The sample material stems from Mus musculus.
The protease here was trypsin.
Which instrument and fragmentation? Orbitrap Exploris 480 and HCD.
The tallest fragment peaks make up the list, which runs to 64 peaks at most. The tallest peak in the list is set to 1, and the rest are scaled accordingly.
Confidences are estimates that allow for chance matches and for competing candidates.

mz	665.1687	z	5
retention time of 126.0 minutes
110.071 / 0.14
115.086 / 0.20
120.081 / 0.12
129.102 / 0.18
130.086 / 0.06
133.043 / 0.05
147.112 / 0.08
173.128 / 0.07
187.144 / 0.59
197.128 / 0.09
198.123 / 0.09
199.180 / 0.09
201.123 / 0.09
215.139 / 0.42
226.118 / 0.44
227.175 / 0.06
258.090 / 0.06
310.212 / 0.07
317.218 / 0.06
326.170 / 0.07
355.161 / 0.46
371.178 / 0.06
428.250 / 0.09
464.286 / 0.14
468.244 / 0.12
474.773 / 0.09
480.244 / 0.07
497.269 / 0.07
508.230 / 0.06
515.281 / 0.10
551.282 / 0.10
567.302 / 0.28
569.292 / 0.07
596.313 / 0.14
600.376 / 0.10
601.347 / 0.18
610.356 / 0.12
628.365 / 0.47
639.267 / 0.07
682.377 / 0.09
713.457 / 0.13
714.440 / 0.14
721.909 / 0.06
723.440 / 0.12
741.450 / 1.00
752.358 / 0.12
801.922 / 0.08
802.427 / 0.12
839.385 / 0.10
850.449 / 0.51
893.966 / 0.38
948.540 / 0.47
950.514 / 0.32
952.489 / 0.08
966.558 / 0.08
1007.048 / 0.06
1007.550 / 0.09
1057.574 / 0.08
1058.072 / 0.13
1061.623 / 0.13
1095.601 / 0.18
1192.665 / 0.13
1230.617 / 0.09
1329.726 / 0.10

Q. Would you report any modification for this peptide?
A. Yes: carbamidomethylation on C17.

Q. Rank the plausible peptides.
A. KGELSIIPQEITLLSPC[+57.0215]LHMLPHLHFGLK
Assignment confidence: 99%

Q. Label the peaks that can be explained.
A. immonium H = 110.07; immonium F = 120.08; y1-H2O = 129.10; y1-NH3 = 130.09; immonium C(cam) = 133.04; y1 = 147.11; LS-CO internal = 173.13; IT-CO internal = 187.14; IT-H2O internal = 197.13; PQ-CO internal = 198.12; II-CO internal = 199.18; LS internal = 201.12; IT internal = 215.14; PQ internal = 226.12; II internal = 227.18; PC[+57.0215] internal = 258.09; y3 = 317.22; PQE internal = 355.16; b4 = 428.25; y4 = 464.29; IPQE internal = 468.24; y8 2+ = 474.77; b5-H2O = 497.27; PC[+57.0215]LH internal = 508.23; b5 = 515.28; y14 3+ = 567.30; PQEIT internal = 569.29; y15 3+ = 596.31; a6 = 600.38; y5 = 601.35; b6-H2O = 610.36; b6 = 628.37; PQEITL internal = 682.38; a7 = 713.46; y12 2+ = 721.91; b7-H2O = 723.44; b7 = 741.45; PC[+57.0215]LHML internal = 752.36; y13 2+ = 801.92; y13 2+ 13C = 802.43; y14 2+ = 850.45; y15 2+ = 893.97; y8 = 948.54; y16 2+ = 950.51; b9 = 966.56; y17 2+ = 1007.05; y17 2+ 13C = 1007.55; y18 2+ = 1057.57; y18 2+ 13C = 1058.07; y9 = 1061.62; b10 = 1095.60; y10 = 1192.67; y11 = 1329.73